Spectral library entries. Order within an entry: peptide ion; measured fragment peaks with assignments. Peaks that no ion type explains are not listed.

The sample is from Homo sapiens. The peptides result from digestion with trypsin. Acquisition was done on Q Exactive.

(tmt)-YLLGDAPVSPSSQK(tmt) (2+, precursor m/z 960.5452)
m/z: 185.09 Int.: 3 SP internal
m/z: 197.13 Int.: 3 PV internal
m/z: 230.17 Int.: 100 cleaved tag
m/z: 284.16 Int.: 4 PVS internal
m/z: 365.24 Int.: 23 a1
m/z: 376.28 Int.: 19 y1
m/z: 393.23 Int.: 64 b1
m/z: 478.32 Int.: 14 a2
m/z: 504.33 Int.: 12 y2
m/z: 506.32 Int.: 41 b2
m/z: 573.36 Int.: 3 y3-18
m/z: 591.37 Int.: 10 y3
m/z: 591.41 Int.: 3 a3
m/z: 619.40 Int.: 16 b3
m/z: 676.42 Int.: 6 b4
m/z: 678.40 Int.: 4 y4
m/z: 775.45 Int.: 37 y5
m/z: 791.45 Int.: 72 b5
m/z: 834.49 Int.: 4 a6
m/z: 862.48 Int.: 39 b6
m/z: 1058.61 Int.: 23 b8
m/z: 1127.63 Int.: 2 b9-18
m/z: 1129.64 Int.: 9 y9
m/z: 1145.64 Int.: 4 b9
m/z: 1301.69 Int.: 3 y11
Posterior probability: 0.99

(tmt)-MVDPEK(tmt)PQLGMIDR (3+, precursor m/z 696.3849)
m/z: 158.09 Int.: 5 y1-17
m/z: 175.12 Int.: 47 y1
m/z: 226.12 Int.: 9 PQ internal
m/z: 230.17 Int.: 67 cleaved tag
m/z: 273.12 Int.: 6 y2-17
m/z: 333.22 Int.: 14 a1
m/z: 361.21 Int.: 31 b1
m/z: 432.28 Int.: 5 a2
m/z: 460.28 Int.: 14 b2
m/z: 575.31 Int.: 100 b3
m/z: 584.36 Int.: 12 PEK(tmt) internal
m/z: 591.29 Int.: 8 y5
m/z: 704.38 Int.: 7 y6
m/z: 801.40 Int.: 9 b5
m/z: 809.47 Int.: 4 PEK(tmt)PQ internal
m/z: 1130.66 Int.: 7 a6
m/z: 1158.66 Int.: 21 b6
m/z: 1286.74 Int.: 14 y9
m/z: 1355.77 Int.: 4 a8
m/z: 1383.77 Int.: 10 b8
m/z: 1415.79 Int.: 4 y10
m/z: 1512.84 Int.: 82 y11
m/z: 1553.88 Int.: 10 b10
m/z: 1684.92 Int.: 4 b11
m/z: 1913.01 Int.: 4 b13
Posterior probability: 0.99